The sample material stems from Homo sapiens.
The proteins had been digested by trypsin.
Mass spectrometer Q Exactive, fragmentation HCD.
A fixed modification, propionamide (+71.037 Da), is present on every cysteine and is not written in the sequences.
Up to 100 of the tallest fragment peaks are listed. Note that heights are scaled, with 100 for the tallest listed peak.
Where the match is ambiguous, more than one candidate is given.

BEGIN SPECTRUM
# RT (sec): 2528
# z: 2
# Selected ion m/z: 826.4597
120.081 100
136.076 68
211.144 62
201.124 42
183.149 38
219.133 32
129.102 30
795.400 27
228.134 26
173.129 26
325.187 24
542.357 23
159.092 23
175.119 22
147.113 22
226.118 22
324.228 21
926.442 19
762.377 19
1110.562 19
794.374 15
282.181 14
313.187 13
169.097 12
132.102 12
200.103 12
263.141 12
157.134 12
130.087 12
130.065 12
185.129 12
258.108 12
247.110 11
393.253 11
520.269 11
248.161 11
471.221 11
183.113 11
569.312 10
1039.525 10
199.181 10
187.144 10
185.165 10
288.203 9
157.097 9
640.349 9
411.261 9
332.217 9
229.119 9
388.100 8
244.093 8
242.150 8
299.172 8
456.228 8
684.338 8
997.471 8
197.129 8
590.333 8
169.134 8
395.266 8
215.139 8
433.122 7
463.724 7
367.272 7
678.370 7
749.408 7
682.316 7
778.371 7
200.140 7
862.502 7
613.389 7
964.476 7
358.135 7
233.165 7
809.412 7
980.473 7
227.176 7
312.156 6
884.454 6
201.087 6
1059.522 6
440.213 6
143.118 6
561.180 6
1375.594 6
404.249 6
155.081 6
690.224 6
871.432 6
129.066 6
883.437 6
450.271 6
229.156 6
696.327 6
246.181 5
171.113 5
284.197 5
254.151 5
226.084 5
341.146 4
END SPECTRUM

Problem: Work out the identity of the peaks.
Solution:
y1 +I: 132.10
y2 +S: 219.13
y3 +I: 332.22
y5 +PL: 542.36
y6 +A: 613.39
b2 +IN: 228.13
b4 +QD: 471.22
b6 +PQ: 696.33
b7 +V: 795.40
b8 +M: 926.44
b9 +L: 1039.53
b10 +A: 1110.56
y2-H2O: 201.12
b7-NH3: 778.37
a2: 200.14

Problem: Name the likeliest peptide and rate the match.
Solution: INQDPQVMLAPLISI
P(correct): 99%